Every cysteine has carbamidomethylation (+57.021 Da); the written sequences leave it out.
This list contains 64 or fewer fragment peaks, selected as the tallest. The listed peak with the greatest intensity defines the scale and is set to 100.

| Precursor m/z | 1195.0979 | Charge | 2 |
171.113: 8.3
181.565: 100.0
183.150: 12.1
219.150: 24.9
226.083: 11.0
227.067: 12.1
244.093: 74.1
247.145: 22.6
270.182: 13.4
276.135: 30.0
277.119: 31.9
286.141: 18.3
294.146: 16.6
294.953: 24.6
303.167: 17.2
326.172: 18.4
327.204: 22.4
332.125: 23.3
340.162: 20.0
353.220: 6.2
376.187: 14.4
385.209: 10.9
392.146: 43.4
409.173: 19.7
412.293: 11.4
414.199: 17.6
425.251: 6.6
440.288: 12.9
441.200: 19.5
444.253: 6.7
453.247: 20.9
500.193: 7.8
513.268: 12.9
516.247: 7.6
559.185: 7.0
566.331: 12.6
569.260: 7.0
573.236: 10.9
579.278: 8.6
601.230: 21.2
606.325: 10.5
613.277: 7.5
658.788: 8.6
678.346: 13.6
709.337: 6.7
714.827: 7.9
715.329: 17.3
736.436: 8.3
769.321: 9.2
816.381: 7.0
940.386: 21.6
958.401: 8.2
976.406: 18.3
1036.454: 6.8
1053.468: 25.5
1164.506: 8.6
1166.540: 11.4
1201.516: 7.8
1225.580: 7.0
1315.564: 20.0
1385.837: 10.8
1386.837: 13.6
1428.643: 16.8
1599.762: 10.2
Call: FVEPIDDCPAGNIIGLVGIDQF (confidence 0.99)
PTMs: only the fixed ones
Elemental formula: C108H165N25O34S
Explained intensity: 47%
Backbone bonds with an ion: 11 of 21
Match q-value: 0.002
Source protein: Elongation factor 2 (EFT1, P32324)
Residues: 441-462
Precursor neutral mass: 2388.181 Da
Peptide ends: one end was not made by the enzyme
Residues whose order the peaks leave open: F1-V2, P4-D7, P9-G11, I14-L16, G18-I19, Q21-F22
Peak labels:
294.146: y2+ +QF
409.173: y3+ +D
579.278: y5+ +GI
678.346: y6+ +V
247.145: b2+ +FV
376.187: b3+ +E
816.381: b7+
976.406: b8+ +C
1201.516: b11+ +PAG
1315.564: b12+ +N
1428.643: b13+ +I
276.135: y2-H2O+
277.119: y2-NH3+
392.146: y3-NH3+
958.401: b8-H2O+
219.150: a2+
270.182: int. GLV
286.141: int. GID
326.172: int. VEP
327.204: int. GLVG
340.162: int. PAGN
385.209: int. VGID
414.199: int. GIDQ
441.200: int. PIDD
453.247: int. PAGNI
566.331: int. PAGNII
601.230: int. PIDDC

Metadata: The sample derives from Saccharomyces cerevisiae. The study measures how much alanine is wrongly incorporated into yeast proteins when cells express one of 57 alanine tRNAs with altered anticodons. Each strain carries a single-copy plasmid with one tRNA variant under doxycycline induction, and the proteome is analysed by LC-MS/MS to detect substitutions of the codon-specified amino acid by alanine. Experimental condition: material: cells; medium: medium lacking leucine and uracil. enzyme=trypsin. Instrument and fragmentation method: Orbitrap Eclipse, HCD.